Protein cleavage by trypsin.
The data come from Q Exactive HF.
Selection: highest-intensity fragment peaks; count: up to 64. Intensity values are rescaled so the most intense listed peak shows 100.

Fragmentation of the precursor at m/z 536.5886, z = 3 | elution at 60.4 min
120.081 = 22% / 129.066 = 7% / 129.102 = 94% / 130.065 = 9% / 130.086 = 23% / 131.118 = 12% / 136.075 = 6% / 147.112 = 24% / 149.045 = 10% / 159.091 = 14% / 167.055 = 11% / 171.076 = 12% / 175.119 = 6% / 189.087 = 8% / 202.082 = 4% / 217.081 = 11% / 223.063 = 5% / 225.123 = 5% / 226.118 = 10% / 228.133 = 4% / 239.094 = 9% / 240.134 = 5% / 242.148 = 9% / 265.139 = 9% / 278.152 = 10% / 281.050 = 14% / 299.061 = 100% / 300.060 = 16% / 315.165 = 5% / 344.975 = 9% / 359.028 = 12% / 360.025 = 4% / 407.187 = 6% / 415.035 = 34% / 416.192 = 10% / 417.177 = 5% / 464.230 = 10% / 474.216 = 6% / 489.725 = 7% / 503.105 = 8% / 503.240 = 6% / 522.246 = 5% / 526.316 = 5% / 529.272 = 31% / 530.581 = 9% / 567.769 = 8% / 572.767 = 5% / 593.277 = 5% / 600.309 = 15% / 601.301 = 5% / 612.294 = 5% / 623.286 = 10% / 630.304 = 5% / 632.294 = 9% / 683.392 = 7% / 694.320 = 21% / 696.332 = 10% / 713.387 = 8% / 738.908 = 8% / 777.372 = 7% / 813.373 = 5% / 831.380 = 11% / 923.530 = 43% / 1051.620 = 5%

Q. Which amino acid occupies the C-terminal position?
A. K = lysine.

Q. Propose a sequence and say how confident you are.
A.
1) TDKEGVFHTEWMK 0.99

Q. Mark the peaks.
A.
| m/z | ion |
|---|---|
| 120.081 | imm. F |
| 129.102 | y1-H2O |
| 130.086 | y1-NH3 |
| 147.112 | y1 |
| 159.091 | imm. W |
| 189.087 | a2 |
| 217.081 | b2 |
| 278.152 | y2 |
| 315.165 | internal-KEG |
| 407.187 | y6-H2O^2 |
| 416.192 | y6^2 |
| 417.177 | internal-TEW |
| 464.230 | y3 |
| 474.216 | b4 |
| 489.725 | y7^2 |
| 530.581 | precursor-H2O^3 |
| 567.769 | y9^2 |
| 572.767 | b10^2 |
| 593.277 | y4 |
| 612.294 | b6-H2O |
| 623.286 | y10-H2O^2 |
| 630.304 | b6 |
| 632.294 | y10^2 |
| 694.320 | y5 |
| 696.332 | y11^2 |
| 777.372 | b7 |
| 813.373 | y6-H2O |
| 831.380 | y6 |
Probably co-isolated: IQNSIKPLLAPQER (3+), giving y1 175.119, b2 242.148, y4 529.272, y5 600.309, y6 713.387, y8 923.530, y9 1051.620